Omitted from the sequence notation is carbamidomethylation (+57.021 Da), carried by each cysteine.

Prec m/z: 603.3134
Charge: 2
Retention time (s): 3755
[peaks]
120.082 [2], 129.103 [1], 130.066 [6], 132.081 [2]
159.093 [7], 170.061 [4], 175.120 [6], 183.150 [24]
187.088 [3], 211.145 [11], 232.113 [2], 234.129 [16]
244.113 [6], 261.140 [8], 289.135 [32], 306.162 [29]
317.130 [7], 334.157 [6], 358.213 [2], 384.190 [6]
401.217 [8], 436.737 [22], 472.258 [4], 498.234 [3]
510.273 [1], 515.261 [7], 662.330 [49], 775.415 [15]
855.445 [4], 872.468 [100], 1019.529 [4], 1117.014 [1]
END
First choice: WFPIFNPER (0.99)
Mods: none; Chemical formula: C60H80N14O13; Calculated monoisotopic mass: 1204.6029 Da; Matched intensity: 78%; Protein match: Mitochondrial genome maintenance exonuclease 1 (MGME1, Q9BQP7); Location: 100-108; Species: Homo sapiens; Precursor neutral mass: 1204.612 Da; Stretches of unproven order: P7-E8
Peak identities: 120.082 -> immonium F | 159.093 -> immonium W | 175.120 -> y1 | 183.150 -> internal PI-CO | 211.145 -> internal PI | 306.162 -> a2 | 334.157 -> b2 | 358.213 -> internal FPI | 384.190 -> y3-NH3 | 401.217 -> y3 | 436.737 -> y7++ | 472.258 -> internal PIFN | 498.234 -> y4-NH3 | 510.273 -> y8++ | 515.261 -> y4 | 662.330 -> y5 | 775.415 -> y6 | 855.445 -> y7-NH3 | 872.468 -> y7 | 1019.529 -> y8

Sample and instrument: Organism(s): Homo sapiens. Precursors were fragmented using HCD.